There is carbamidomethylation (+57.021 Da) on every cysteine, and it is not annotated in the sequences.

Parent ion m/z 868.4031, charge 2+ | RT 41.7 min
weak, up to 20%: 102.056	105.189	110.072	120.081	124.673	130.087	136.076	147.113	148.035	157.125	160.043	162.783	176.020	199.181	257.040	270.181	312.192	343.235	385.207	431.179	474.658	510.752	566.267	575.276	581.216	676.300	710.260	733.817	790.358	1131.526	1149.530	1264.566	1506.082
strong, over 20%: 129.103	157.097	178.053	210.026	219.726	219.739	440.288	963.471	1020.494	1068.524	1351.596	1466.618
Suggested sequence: [Carbamyl]-IIDSDEGPECHPPVK 75%
Measured neutral mass: 1734.792 Da
Marked peaks: {"147.11": "y1 +K", "343.24": "y3 +PV", "440.29": "y4 +P", "963.47": "y8", "1020.49": "y9 +G", "510.75": "y9^2+", "1149.53": "y10 +E", "575.28": "y10^2+", "1264.57": "y11 +D", "1351.60": "y12 +S", "676.30": "y12^2+", "1466.62": "y13 +D", "733.82": "y13^2+", "790.36": "y14^2+ +I", "157.10": "b1 +[Carbamyl]-I", "270.18": "b2 +I", "385.21": "b3 +D", "130.09": "y1-17", "1131.53": "y10-18", "566.27": "y10-18^2+", "129.10": "a1", "431.18": "IDSD internal", "102.06": "imm E", "110.07": "imm H"}

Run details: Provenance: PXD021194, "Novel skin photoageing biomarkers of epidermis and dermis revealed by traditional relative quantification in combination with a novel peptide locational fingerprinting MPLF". The specimen is from Homo sapiens. Digestion: trypsin. Fragmentation was carried out by HCD, with Q Exactive as the instrument.